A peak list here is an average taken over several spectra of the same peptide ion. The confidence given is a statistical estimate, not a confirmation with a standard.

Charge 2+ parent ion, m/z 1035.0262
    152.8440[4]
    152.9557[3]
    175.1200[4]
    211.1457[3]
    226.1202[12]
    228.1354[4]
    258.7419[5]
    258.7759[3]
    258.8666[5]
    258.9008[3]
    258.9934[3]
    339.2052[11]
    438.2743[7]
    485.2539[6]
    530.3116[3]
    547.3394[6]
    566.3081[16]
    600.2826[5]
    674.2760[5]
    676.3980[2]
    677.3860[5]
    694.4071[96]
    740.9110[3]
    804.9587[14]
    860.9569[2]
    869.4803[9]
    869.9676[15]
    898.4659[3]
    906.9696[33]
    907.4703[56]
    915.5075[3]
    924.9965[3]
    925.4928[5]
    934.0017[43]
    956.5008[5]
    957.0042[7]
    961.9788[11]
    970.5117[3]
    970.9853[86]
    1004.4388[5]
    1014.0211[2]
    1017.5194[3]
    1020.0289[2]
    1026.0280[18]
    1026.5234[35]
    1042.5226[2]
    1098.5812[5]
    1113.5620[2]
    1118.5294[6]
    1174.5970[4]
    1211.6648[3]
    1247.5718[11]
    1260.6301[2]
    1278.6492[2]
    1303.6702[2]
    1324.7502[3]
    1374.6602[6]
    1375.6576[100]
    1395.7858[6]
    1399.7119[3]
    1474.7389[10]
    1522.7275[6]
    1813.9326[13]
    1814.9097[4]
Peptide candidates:
* SDEEGRALLAAFDFPFRK, probability 0.99
Modifications: none | Elemental formula: C94H141N25O28 | Backbone bonds with an ion: 13 of 17 | Residues the ladder does not order: S1-D2, G5-R6, P15-R17
Fragment assignments:
530.3116	y4-NH3
547.3394	y4
674.2760	b6
677.3860	y5-NH3
694.4071	y5
804.9587	y14²⁺
869.4803	y15²⁺
869.9676	y15²⁺+i
924.9965	y16-H2O²⁺
925.4928	y16-NH3²⁺
934.0017	y16²⁺
956.5008	y7
961.9788	b17²⁺
1026.0280	precursor-H2O²⁺
1026.5234	precursor-NH3²⁺
1042.5226	b10
1098.5812	y9
1113.5620	b11
1211.6648	y10
1260.6301	b12
1324.7502	y11
1375.6576	b13
1395.7858	y12
1522.7275	b14

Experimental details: Sample organism: Escherichia coli. Precursors were fragmented using HCD.